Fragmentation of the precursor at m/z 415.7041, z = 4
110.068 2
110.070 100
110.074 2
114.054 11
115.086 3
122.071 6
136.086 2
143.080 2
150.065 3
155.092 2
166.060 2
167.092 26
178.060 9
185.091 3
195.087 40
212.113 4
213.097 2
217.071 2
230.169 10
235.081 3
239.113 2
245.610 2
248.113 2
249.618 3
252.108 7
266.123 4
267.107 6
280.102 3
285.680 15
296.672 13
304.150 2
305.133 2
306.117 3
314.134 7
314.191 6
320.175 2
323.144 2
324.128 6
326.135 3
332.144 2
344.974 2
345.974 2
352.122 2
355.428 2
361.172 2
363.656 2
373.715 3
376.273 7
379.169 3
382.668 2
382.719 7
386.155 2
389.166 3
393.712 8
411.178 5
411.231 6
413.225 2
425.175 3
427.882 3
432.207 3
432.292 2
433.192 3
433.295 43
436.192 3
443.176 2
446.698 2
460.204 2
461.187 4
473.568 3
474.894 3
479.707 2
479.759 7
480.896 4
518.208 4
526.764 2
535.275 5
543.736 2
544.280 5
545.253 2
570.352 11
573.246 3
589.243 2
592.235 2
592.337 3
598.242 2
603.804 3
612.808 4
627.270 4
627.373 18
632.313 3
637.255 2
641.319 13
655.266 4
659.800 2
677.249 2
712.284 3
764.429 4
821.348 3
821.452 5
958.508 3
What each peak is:
| m/z | ion |
|---|---|
| 376.273 | y(1) +K[+229.1629] |
| 433.295 | y(2) +G |
| 570.352 | y(3) +H |
| 285.680 | y(3)++ |
| 627.373 | y(4) +G |
| 314.191 | y(4)++ |
| 764.429 | y(5) +H |
| 382.719 | y(5)++ |
| 821.452 | y(6) +G |
| 411.231 | y(6)++ |
| 958.508 | y(7) +H |
| 479.759 | y(7)++ |
| 320.175 | y(7)+++ |
| 544.280 | y(8)++ +E |
| 612.808 | y(9)++ +H |
| 641.319 | y(10)++ +G |
| 427.882 | y(10)+++ |
| 473.568 | y(11)+++ +H |
| 355.428 | y(11)++++ |
| 114.054 | b(1) +[+42.0106]-A |
| 185.091 | b(2) +A |
| 379.169 | b(4) +GH |
| 436.192 | b(5) +G |
| 573.246 | b(6) +H |
| 535.275 | y(8)-H2O++ |
| 603.804 | y(9)-H2O++ |
| 632.313 | y(10)-H2O++ |
| 545.253 | a(6) |
| 167.092 | internal-GH-CO |
| 195.087 | internal-GH |
| 239.113 | internal-HE-CO |
| 252.108 | internal-GHG |
| 266.123 | internal-AGH |
| 267.107 | internal-HE |
| 306.117 | internal-GHE-H2O |
| 323.144 | internal-AGHG |
| 324.128 | internal-GHE |
| 332.144 | internal-HGH |
| 389.166 | internal-GHGH |
| 461.187 | internal-HGHE |
| 110.070 | imm. H |
| 230.169 | whole tag |
Sequence: [+42.0106]-AAGHGHEHGHGHGK[+229.1629]
Est. probability: 0.99
Error: -6.3 ppm
Explained intensity: 71%
Bonds covered: 13 of 13
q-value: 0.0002

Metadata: The proteins had been digested by trypsin. These are HCD spectra.